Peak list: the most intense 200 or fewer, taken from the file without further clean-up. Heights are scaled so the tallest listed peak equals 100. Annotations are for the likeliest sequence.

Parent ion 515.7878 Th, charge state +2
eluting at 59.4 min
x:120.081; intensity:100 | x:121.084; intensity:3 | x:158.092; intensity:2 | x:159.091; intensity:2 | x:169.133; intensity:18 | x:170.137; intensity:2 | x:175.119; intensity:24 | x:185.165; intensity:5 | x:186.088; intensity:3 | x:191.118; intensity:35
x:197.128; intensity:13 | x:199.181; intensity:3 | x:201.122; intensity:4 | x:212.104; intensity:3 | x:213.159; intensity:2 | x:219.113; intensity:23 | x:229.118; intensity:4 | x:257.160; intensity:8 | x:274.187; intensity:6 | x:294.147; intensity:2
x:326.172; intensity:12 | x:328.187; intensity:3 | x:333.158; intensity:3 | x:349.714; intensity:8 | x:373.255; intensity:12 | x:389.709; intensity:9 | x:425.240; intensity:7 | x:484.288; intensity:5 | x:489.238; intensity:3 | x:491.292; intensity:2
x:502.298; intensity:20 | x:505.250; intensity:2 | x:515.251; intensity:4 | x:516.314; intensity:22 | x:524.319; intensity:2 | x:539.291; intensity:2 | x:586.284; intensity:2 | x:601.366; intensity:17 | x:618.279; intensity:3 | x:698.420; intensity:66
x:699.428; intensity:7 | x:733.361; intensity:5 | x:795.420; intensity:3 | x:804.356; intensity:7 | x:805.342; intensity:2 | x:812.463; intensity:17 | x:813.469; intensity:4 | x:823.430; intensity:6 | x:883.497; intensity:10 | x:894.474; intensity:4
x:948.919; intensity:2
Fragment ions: 120.081 F immonium, 698.420 y6, 191.118 a2, 175.119 y1, 219.113 b2, 502.298 y4, 169.133 internal PV-28, 601.366 y5, 812.463 y7, 197.128 internal PV, 373.255 y3, 326.172 internal PVE, 883.497 y8, 349.714 y6^2, 257.160 y2-17, 699.428 y6 M+1, 425.240 internal PVEV, 274.187 y2, 484.288 y4-18, 229.118 internal VE, 201.122 internal VE-28, 813.469 y7 M+1, 333.158 b3, 186.088 internal AN, 121.084 F immonium M+1, 212.104 internal NP, 328.187 internal VEV, 170.137 internal PV-28 M+1, 158.092 y1-17
Sequence: FANPVEVVR
P(correct): 99%
Calculated monoisotopic mass: 1029.5607 Da | Precursor mass error: +0.3 ppm | Share of listed intensity explained: 82% | Cleavages seen: 8 of 8 | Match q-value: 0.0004 | Precursor neutral mass: 1029.561 Da | Order not fixed by the main ion series: none

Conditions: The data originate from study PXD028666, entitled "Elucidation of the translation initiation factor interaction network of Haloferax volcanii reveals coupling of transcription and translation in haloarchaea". The sample was sourced from Haloferax volcanii. Conditions of this sample: material: cytoplasmic extract, nickel affinity eluate; extract: His6-tag co-affinity isolation, tryptic digest. Peptides were produced with trypsin as the protease. The instrument was LTQ Orbitrap Velos, and the fragmentation method was HCD.